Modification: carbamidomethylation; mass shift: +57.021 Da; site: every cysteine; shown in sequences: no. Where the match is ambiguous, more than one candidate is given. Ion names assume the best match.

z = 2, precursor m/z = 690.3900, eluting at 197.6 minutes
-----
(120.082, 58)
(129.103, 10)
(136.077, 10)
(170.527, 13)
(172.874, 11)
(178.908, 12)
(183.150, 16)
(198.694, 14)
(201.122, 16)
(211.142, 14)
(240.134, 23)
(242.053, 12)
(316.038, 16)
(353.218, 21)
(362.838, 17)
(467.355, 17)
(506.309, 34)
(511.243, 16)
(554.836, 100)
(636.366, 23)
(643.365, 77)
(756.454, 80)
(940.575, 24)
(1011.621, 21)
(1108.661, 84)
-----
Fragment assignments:
506.309 → y4
643.365 → y5 +H
756.454 → y6 +L
940.575 → y8 +AI
1011.621 → y9 +A
1108.661 → y10 +P
554.836 → y10++
240.134 → PAA internal
353.218 → IPAA internal
120.082 → imm(F)
Candidate: [Carbamyl]-DIPAAILHAFLR
ID confidence: probable, 90%
Elemental formula: C64H102N18O16
Calculated monoisotopic mass: 1378.7721 Da
Intensity explained: 71%
Bonds covered: 6 of 11
Protein match: Up-regulator of cell proliferation (URGCP, Q8TCY9)
Protein positions: 794-805
Observed mass: 1378.765 Da
Order not fixed by the main ion series: D1-I2, A5-I6, A9-R12

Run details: Origin (species): Homo sapiens. Experimental condition: run type: fraction series; strain: HEK293; material: cells; dose: 250 µg peptide; fraction: 03. The proteins were cleaved with trypsin. Fragmentation used: HCD.